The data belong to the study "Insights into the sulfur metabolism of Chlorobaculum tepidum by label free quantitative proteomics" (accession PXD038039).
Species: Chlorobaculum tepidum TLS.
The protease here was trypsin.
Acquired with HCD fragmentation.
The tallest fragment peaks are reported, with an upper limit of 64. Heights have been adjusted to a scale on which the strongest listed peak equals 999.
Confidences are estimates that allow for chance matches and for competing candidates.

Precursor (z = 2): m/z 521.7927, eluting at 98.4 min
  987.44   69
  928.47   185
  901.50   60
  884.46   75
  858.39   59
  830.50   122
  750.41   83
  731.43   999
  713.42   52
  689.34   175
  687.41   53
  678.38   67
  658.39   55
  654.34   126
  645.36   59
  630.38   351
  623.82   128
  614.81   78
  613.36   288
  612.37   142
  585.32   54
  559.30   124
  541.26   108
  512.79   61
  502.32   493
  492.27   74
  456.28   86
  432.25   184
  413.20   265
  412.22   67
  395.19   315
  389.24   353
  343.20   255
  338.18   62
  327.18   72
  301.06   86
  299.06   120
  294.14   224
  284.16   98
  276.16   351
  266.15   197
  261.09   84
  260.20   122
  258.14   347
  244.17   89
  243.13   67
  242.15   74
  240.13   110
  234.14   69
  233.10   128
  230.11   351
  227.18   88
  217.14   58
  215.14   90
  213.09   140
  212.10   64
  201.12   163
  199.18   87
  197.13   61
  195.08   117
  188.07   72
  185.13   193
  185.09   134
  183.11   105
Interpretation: [-17.0265]-QSIDKVLEK
Conf.: 90%
Elemental formula: C46H79N11O16; Calculated mass: 1041.5706 Da; Precursor error: +0.2 ppm; Share of listed intensity explained: 31%; Bonds covered: 3 of 8; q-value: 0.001; From protein: Uncharacterized protein (CT1346, Q8KCR7); Protein positions: 182-190; Order not shown by the fragments: Q1-I3, D4-V6, E8-K9
Matched peaks: 276.16 -> y2, 389.24 -> y3, 731.43 -> y6, 654.34 -> b6, 258.14 -> y2-H2O, 713.42 -> y6-H2O, 294.14 -> b3-H2O, 750.41 -> b7-NH3, 284.16 -> a3, 512.79 -> p-H2O²⁺, 343.20 -> int(DKV), 456.28 -> int(IDKV)